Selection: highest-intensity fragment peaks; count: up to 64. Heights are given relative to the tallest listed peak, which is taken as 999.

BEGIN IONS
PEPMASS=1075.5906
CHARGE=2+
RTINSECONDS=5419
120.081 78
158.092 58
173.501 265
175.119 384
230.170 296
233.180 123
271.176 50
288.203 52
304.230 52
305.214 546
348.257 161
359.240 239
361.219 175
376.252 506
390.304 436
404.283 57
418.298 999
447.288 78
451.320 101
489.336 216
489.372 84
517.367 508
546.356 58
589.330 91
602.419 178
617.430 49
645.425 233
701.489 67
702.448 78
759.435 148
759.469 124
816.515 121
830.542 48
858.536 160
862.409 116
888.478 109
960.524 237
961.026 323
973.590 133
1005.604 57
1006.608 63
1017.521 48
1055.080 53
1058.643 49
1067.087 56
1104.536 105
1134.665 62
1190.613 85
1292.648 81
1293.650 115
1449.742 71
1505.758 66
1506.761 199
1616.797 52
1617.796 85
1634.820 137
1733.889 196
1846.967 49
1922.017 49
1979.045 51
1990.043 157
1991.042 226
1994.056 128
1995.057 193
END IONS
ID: (tmtpro)-LVQGGVFQEEAVTEALR
P(correct): 99%
Modifications: a TMTpro tag on the N-terminus | Chemical formula: C89[13C]7H157N23[15N]2O30 | Calculated mass: 2149.1704 Da | Bond coverage: 14 of 16 | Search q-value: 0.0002 | Source protein: 5-oxoprolinase (Oplah, P97608) | Residues: 886-902 | Protein's organism: Rattus norvegicus | Order not fixed by the main ion series: A11-V12, T13-E14
Explained peaks:
418.298 → b1
305.214 → tag ion
517.367 → b2
390.304 → a1
175.119 → y1
359.240 → y3
645.425 → b3
858.536 → b6
759.435 → y7
759.469 → b5
1293.650 → y11 isotope
888.478 → y8
589.330 → y5
1617.796 → y15-NH3 isotope
489.372 → a2
1292.648 → y11
120.081 → immonium F
702.448 → b4
1505.758 → y14
1006.608 → b7 isotope
158.092 → y1-NH3
1005.604 → b7
1067.087 → prec-NH3^2+
1616.797 → y15-NH3
288.203 → y2
271.176 → y2-NH3
617.430 → a3
830.542 → a6
1017.521 → y9

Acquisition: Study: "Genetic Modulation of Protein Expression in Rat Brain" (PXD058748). Taxonomy: Rattus norvegicus. Protease for the digest: trypsin. MS2 spectra: HCD, acquired on Orbitrap Fusion.